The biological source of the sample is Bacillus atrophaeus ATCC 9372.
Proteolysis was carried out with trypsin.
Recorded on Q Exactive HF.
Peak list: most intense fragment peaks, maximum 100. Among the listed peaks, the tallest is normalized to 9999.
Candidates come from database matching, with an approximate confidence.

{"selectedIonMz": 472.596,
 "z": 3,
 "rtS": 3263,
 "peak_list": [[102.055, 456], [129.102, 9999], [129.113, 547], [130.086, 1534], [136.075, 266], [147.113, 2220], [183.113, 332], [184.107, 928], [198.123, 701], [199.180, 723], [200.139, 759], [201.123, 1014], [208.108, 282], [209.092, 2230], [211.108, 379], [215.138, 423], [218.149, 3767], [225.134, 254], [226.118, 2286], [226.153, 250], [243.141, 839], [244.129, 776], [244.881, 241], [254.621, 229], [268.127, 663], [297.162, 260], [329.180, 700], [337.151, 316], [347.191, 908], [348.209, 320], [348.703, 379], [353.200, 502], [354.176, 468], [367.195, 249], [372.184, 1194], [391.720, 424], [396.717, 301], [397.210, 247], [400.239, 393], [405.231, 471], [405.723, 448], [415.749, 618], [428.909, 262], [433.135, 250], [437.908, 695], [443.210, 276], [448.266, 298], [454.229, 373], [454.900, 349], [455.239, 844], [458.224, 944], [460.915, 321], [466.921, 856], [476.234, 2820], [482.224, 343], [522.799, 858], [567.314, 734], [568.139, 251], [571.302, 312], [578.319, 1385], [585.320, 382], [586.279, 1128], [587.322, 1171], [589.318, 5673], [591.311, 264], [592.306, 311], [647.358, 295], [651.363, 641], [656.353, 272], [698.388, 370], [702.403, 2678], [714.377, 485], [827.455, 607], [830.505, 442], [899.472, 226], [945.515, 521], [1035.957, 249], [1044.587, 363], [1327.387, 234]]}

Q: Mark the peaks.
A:
y1: 147.113
y2: 218.149
y3: 347.191
y4: 476.234
y5: 589.318
y6: 702.403
y7: 830.505
y7++: 415.749
y8: 945.515
y9: 1044.587
y9++: 522.799
y10++: 587.322
y11++: 651.363
b2: 243.141
b3: 372.184
b5: 586.279
b6: 714.377
b7: 827.455
y1-H2O: 129.102
y1-NH3: 130.086
y2-H2O: 200.139
y2-NH3: 201.123
y3-H2O: 329.180
y4-H2O: 458.224
y5-H2O: 571.302
y10-H2O++: 578.319
b2-H2O: 225.134
b2-NH3: 226.118
b3-H2O: 354.176
b4-NH3: 454.229
b7-H2O++: 405.231
b7-NH3++: 405.723
b10-NH3++: 591.311
precursor-NH3+++: 466.921
internal DK: 244.129
internal LEEA: 443.210
imm(E): 102.055

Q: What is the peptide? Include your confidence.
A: NKEVDKLLEEAK 99%

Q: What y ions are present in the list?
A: y1, y2, y3, y4, y5, y6, y7, y8, y9, y10 and y11.